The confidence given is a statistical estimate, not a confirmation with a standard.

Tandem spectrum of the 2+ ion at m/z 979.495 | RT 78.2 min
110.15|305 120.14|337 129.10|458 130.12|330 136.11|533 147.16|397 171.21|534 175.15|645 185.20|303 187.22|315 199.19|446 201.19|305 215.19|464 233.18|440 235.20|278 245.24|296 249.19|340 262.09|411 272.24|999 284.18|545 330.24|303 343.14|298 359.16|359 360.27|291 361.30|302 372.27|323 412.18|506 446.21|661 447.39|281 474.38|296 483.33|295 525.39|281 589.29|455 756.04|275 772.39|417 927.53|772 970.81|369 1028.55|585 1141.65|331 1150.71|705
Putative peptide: YTM(+15.99)LYEITPQIAETIR
Estimated probability: 0.90
Monoisotopic mass: 1956.9867 Da
Intensity explained: 23%
Species: Salmonella phage
Annotated peaks:
110.15|305 [n/a] 120.14|337 [n/a] 129.10|458 [n/a] 130.12|330 [n/a] 136.11|533 [n/a] 147.16|397 [n/a] 171.21|534 [n/a] 175.15|645 [y1] 185.20|303 [n/a] 187.22|315 [n/a] 199.19|446 [n/a] 201.19|305 [n/a] 215.19|464 [n/a] 233.18|440 [n/a] 235.20|278 [n/a] 245.24|296 [n/a] 249.19|340 [n/a] 262.09|411 [n/a] 272.24|999 [n/a] 284.18|545 [n/a] 330.24|303 [n/a] 343.14|298 [n/a] 359.16|359 [n/a] 360.27|291 [n/a] 361.30|302 [n/a] 372.27|323 [n/a] 412.18|506 [b3] 446.21|661 [n/a] 447.39|281 [n/a] 474.38|296 [n/a] 483.33|295 [n/a] 525.39|281 [b4] 589.29|455 [y5] 756.04|275 [n/a] 772.39|417 [n/a] 927.53|772 [y8] 970.81|369 [p-H2O^2] 1028.55|585 [y9] 1141.65|331 [y10] 1150.71|705 [n/a]

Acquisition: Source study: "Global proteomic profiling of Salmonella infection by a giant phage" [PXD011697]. The sample was prepared from Salmonella phage SPN3US. The sample: material: cells; medium: M9CA medium with glucose. Protein cleavage by trypsin. Mass spectrometer: Orbitrap Fusion Lumos. Expect fragment mass errors of up to 0.5 m/z.